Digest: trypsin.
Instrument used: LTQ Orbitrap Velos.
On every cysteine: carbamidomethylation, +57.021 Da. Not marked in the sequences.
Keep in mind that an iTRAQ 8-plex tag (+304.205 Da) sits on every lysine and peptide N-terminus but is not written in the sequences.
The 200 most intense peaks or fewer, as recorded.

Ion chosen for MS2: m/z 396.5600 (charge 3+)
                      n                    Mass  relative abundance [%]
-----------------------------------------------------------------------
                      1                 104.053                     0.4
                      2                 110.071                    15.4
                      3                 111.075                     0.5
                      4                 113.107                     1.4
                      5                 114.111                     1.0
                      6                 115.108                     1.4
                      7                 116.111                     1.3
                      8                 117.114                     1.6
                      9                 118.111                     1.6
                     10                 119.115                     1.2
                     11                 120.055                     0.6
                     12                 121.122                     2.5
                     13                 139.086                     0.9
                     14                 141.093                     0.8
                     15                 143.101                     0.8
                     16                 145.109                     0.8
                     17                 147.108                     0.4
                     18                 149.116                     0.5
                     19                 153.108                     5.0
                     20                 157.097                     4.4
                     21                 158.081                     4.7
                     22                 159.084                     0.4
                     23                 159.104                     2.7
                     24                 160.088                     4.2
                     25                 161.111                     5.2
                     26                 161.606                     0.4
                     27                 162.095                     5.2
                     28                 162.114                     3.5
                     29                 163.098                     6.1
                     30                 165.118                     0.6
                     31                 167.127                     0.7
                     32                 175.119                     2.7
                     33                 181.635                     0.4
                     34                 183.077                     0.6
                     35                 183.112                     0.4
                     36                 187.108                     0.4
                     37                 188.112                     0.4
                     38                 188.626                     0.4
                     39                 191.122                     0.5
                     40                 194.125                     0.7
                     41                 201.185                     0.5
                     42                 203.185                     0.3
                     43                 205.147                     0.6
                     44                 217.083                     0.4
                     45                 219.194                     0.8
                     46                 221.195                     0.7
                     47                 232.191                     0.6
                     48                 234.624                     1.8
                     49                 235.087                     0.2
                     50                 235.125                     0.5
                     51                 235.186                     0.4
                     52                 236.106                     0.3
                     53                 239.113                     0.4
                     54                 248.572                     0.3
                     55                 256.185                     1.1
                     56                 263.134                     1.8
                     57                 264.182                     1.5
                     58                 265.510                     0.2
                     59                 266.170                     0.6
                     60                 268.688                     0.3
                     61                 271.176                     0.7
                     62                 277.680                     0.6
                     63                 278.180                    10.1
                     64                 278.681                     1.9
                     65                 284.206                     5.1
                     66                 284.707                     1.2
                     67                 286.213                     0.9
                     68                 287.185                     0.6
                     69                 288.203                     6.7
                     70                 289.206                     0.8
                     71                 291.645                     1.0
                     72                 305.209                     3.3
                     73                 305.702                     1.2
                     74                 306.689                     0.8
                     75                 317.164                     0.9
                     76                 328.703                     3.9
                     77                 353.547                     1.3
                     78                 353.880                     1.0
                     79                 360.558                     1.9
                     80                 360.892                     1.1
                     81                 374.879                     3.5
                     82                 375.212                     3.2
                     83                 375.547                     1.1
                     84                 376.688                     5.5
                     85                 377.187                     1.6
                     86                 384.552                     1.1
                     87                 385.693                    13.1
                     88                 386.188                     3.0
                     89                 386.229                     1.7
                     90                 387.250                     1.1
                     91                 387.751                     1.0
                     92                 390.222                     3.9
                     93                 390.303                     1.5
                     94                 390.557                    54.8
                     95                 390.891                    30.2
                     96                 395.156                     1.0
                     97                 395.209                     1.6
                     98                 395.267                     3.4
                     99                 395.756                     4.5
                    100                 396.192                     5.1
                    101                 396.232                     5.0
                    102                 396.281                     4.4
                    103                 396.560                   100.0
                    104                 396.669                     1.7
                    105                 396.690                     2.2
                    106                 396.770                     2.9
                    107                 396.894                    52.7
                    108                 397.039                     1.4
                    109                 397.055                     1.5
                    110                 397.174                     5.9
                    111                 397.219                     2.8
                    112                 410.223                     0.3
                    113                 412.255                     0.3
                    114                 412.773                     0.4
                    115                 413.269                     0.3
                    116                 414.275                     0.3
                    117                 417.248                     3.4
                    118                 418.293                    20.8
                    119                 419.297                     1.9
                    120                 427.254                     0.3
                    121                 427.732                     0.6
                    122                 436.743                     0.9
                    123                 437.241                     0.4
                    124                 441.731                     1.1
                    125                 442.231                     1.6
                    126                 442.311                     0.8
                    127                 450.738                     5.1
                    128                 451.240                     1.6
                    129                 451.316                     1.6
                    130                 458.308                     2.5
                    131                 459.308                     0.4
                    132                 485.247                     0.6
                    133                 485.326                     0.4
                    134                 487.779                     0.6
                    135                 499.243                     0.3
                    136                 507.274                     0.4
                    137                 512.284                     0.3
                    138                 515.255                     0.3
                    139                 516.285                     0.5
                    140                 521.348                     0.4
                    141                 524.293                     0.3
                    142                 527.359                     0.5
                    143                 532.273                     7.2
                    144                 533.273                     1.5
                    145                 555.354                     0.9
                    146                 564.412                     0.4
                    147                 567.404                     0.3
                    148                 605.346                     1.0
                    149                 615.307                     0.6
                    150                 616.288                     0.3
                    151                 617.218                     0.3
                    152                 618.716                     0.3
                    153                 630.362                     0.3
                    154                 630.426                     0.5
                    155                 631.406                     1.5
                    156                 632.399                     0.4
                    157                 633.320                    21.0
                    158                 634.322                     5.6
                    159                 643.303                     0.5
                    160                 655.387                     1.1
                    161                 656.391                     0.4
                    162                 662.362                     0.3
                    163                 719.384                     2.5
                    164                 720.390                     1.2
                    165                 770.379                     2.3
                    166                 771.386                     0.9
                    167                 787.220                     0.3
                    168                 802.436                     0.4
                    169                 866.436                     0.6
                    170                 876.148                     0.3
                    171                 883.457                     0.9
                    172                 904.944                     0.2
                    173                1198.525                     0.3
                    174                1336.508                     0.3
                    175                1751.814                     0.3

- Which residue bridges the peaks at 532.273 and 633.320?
  The gap amounts to 101.047; the matching residue is threonine (T) at residue mass 101.048.

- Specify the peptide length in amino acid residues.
  Peptide length = 7 residues.

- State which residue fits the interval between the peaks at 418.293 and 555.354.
  The gap equals 137.061 and corresponds to histidine (H), which has a residue mass of 137.059.

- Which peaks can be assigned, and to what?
  175.12 = y1 +R; 288.20 = y2 +L; 417.25 = y3 +E; 532.27 = y4 +D; 633.32 = y5 +T; 317.16 = y5^2; 770.38 = y6 +H; 385.69 = y6^2; 418.29 = b1 +L; 555.35 = b2 +H; 278.18 = b2^2; 328.70 = b3^2 +T; 450.74 = b5^2 +DE; 271.18 = y2-17; 615.31 = y5-18; 616.29 = y5-17; 376.69 = y6-18^2; 441.73 = b5-18^2; 390.30 = a1; 527.36 = a2; 390.56 = p-18^3; 396.56 = p^3; 217.08 = internal TD; 239.11 = internal HT; 110.07 = imm H; 113.11 = tag reporter; 114.11 = tag reporter; 115.11 = tag reporter; 116.11 = tag reporter; 117.11 = tag reporter; 118.11 = tag reporter; 119.12 = tag reporter; 121.12 = tag reporter; 111.08 = imm H 13C; 278.68 = b2^2 13C; 289.21 = y2 13C; 377.19 = y6-18^2 13C; 390.89 = p-18^3 13C; 419.30 = b1 13C; 451.24 = b5^2 13C; 533.27 = y4 13C; 634.32 = y5 13C; 771.39 = y6 13C

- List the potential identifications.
  LHTDELR
Estimated confidence: 0.98

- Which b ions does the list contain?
  b1, b2, b3 and b5.

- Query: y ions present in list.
  y1, y2, y3, y4, y5 and y6.

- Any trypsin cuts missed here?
  No.

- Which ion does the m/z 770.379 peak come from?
  m/z 770.379 is identified as y6, representing the last 6 residues (HTDELR), charge 1+.